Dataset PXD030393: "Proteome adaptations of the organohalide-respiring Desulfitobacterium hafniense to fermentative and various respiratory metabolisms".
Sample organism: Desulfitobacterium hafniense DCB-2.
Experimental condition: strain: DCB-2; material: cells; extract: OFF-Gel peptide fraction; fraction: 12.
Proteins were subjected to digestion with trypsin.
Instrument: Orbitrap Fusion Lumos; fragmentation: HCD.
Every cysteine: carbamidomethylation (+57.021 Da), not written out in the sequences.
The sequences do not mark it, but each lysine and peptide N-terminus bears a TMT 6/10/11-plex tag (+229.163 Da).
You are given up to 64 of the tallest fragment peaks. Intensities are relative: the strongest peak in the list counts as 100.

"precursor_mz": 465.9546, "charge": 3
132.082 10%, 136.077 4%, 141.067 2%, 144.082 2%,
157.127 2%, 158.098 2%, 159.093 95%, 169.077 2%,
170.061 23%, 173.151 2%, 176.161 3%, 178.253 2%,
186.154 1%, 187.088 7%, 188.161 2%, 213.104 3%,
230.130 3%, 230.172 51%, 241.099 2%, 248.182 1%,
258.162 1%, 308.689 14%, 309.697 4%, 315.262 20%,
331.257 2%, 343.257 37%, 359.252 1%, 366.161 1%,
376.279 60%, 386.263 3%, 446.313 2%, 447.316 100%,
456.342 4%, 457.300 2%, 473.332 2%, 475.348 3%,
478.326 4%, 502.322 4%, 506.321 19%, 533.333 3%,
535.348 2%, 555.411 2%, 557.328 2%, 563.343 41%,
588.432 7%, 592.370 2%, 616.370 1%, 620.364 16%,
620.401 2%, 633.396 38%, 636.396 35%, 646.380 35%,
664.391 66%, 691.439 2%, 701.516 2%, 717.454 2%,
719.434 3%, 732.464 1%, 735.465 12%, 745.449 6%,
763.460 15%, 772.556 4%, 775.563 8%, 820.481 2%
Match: IYGTVWAK
Estimated probability: 99%
Source protein: Threonine--tRNA ligase (thrS, B8FZH0) | Taxon: Desulfitobacterium hafniense | Order taken from the database: none
Identified fragments: 376.279: y_1; 447.316: y_2; 633.396: y_3; 732.464: y_4; 343.257: b_1; 506.321: b_2; 563.343: b_3; 664.391: b_4; 763.460: b_5; 359.252: y_1-17; 616.370: y_3-17; 308.689: y_3-17^2; 646.380: b_4-18; 745.449: b_5-18; 315.262: a_1; 478.326: a_2; 535.348: a_3; 636.396: a_4; 735.465: a_5; 136.077: imm(Y); 159.093: imm(W); 230.172: intact tag